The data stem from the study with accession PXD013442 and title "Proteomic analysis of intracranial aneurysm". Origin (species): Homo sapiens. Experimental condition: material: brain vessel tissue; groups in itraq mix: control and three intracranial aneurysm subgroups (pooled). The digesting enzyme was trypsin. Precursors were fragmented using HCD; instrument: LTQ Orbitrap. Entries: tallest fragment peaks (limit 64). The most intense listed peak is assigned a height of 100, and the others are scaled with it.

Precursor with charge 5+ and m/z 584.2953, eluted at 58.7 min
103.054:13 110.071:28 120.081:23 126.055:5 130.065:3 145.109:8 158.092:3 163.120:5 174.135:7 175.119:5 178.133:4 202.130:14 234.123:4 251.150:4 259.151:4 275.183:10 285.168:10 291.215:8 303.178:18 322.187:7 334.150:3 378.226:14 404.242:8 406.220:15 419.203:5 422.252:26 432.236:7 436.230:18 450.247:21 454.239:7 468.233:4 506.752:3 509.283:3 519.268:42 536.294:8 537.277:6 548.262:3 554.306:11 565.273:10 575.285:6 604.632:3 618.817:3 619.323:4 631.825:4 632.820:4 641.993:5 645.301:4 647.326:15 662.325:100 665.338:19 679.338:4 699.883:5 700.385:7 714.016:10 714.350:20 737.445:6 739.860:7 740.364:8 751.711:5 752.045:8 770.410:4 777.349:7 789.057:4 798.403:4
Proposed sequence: [iTRAQ4plex]-GTFSQLSELHC[Carbamidomethyl]DK[iTRAQ4plex]LHVDPENFR (near certain, 99%)
Modified residues: an iTRAQ 4-plex tag on the N-terminus, carbamidomethylation on C11 and an iTRAQ 4-plex tag on K13
Backbone bonds with an ion: 14 of 21
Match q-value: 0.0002
Source protein: Hemoglobin subunit delta (HBD, P02042)
Protein positions: 84-105
Measured neutral mass: 2916.440 Da
Residues whose order the peaks leave open: S7-E8, L9-D12, K13-V16
Peak annotations: [(110.071, "immonium H"), (120.081, "immonium F"), (145.109, "intact tag"), (158.092, "y1-NH3"), (174.135, "a1"), (175.119, "y1"), (202.130, "b1"), (251.150, "int(LH)"), (275.183, "a2"), (285.168, "b2-H2O"), (303.178, "b2"), (322.187, "y2"), (419.203, "y3-NH3"), (422.252, "a3"), (432.236, "b3-H2O"), (436.230, "y3"), (450.247, "b3"), (509.283, "a4"), (519.268, "b4-H2O"), (537.277, "b4"), (548.262, "int(C[Carbamidomethyl]DK[iTRAQ4plex])"), (565.273, "y4"), (641.993, "y14+++"), (645.301, "y5-NH3"), (647.326, "b5-H2O"), (662.325, "y5"), (665.338, "b5"), (699.883, "y10++"), (700.385, "y10++ M+1"), (714.016, "y16+++"), (714.350, "y16+++ M+1"), (751.711, "y17+++"), (752.045, "y17+++ M+1"), (777.349, "y6")]